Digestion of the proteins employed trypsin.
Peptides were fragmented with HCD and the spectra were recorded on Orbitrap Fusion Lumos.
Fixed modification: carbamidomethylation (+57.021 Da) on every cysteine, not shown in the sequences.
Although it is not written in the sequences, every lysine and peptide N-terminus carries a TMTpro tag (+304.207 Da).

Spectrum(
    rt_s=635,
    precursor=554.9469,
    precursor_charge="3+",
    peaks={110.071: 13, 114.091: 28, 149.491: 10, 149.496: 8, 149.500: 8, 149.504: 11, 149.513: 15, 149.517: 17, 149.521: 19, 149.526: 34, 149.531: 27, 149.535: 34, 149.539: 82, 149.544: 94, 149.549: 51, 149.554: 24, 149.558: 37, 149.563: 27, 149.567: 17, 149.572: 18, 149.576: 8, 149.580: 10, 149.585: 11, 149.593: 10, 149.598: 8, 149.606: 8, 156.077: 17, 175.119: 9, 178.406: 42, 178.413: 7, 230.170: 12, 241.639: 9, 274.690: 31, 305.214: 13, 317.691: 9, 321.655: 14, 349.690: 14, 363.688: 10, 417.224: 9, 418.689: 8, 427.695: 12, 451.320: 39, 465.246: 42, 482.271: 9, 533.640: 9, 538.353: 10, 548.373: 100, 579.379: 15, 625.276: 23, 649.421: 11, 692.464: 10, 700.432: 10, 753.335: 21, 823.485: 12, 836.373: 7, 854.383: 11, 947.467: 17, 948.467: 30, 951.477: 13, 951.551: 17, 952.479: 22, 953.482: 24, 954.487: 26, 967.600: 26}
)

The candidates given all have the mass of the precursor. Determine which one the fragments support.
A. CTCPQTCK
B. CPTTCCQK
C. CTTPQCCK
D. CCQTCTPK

Final answer: D, CCQTCTPK. Count of matched b and y ions: 2 for A, 3 for B, 2 for C and 8 for D.

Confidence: 99%
Marked peaks: y2^2+ (274.69); tag ion (305.21); y1 (451.32); b1 (465.25); y2 (548.37); b2 (625.28); y3 (649.42); b3 (753.34); b4-H2O (836.37); b4 (854.38)